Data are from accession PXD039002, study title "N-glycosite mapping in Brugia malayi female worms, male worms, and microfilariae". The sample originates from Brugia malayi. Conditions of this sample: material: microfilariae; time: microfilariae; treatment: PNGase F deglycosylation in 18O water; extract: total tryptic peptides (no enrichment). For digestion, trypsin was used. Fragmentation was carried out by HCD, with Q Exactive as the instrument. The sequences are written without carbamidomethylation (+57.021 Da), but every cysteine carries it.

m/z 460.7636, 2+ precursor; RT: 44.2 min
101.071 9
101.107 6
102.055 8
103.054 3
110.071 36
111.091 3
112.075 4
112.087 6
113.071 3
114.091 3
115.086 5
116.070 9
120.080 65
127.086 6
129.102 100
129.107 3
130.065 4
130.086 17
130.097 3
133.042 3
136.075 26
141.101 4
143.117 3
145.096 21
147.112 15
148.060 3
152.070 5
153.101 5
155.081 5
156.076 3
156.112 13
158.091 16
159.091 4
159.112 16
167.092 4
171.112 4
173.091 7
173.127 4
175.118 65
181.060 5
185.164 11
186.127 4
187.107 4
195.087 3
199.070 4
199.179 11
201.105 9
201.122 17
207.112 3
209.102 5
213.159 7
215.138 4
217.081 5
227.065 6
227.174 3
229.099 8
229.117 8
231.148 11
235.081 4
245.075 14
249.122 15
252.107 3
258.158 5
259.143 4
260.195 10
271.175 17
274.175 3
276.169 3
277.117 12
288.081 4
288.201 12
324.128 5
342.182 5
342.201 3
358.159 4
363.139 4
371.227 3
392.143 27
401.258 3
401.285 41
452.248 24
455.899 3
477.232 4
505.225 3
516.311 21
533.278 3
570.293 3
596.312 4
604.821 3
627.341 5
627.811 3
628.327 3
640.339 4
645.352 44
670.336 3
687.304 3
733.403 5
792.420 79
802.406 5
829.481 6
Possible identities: {"KFEDILR": "99%"}
PTMs: none; Chemical formula: C42H69N11O12; Monoisotopic mass: 919.5127 Da; Precursor mass error: -0.1 ppm; Matched intensity: 43%; Cleavages seen: 6 of 6; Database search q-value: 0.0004; Residues whose order the peaks leave open: none
Matched peaks: y6 at 792.420 | y1 at 175.118 | imm(F) at 120.080 | y5 at 645.352 | y3 at 401.285 | int. FED at 392.143 | precursor-NH3++ at 452.248 | y4 at 516.311 | y2-NH3 at 271.175 | y1-NH3 at 158.091 | y2 at 288.201 | imm(E) at 102.055 | imm(R-NH3) at 112.087 | a1 at 101.107 | y5-H2O at 627.341 | b2-H2O at 258.158 | b2-NH3 at 259.143 | int. EDI at 358.159 | int. DIL at 342.201 | b2 at 276.169 | int. FEDI at 505.225 | b4-NH3++ at 252.107 | y5-NH3 at 628.327